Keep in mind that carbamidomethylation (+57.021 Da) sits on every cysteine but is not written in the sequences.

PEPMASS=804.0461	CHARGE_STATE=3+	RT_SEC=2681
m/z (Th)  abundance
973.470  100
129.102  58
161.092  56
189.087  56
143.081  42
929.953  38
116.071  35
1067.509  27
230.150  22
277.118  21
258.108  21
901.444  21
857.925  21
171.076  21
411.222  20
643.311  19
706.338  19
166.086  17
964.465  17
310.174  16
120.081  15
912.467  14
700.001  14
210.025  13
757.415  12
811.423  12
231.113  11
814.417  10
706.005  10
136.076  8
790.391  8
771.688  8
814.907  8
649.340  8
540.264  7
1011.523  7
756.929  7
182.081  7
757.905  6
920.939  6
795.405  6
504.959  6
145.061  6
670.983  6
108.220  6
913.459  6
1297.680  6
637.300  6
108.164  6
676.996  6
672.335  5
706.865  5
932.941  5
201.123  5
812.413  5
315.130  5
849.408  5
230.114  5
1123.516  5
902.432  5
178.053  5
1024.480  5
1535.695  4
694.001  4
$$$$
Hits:
#1 EFSTSGSSNTDTGKVTGTLETKY | very strong
PTMs: none
Calculated mass: 2409.1183 Da
Precursor mass error: -0.8 ppm
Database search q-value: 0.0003
Species: Homo sapiens
Order not shown by the fragments: E1-F2, S3-T4, N9-T10, D11-K14, G17-L19
Fragment annotation: 973.47 (y19(2+)) | 929.95 (y18(2+)) | 1067.51 (y21(2+)) | 277.12 (b2) | 901.44 (y17(2+)) | 857.93 (y16(2+)) | 411.22 (y3) | 964.47 (y19-H2O(2+)) | 310.17 (y2) | 120.08 (imm. F) | 912.47 (y8) | 811.42 (y7) | 814.42 (y15(2+)) | 136.08 (imm. Y) | 540.26 (y4) | 1011.52 (y9) | 182.08 (y1) | 920.94 (y18-H2O(2+)) | 706.87 (y13(2+)) | 849.41 (y16-NH3(2+))

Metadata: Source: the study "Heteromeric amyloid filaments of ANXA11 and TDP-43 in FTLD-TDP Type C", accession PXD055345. Source organism: Homo sapiens. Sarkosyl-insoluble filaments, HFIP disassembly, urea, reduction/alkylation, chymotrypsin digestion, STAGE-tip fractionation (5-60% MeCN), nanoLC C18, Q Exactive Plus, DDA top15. The sample: material: prefrontal cortex, sarkosyl-insoluble filament extract; clinical group: FTLD-TDP type C; extract: sarkosyl-insoluble, chymotrypsin digest; fraction: 1. The sample was digested using chymotrypsin. Instrument: Q Exactive Plus, HCD.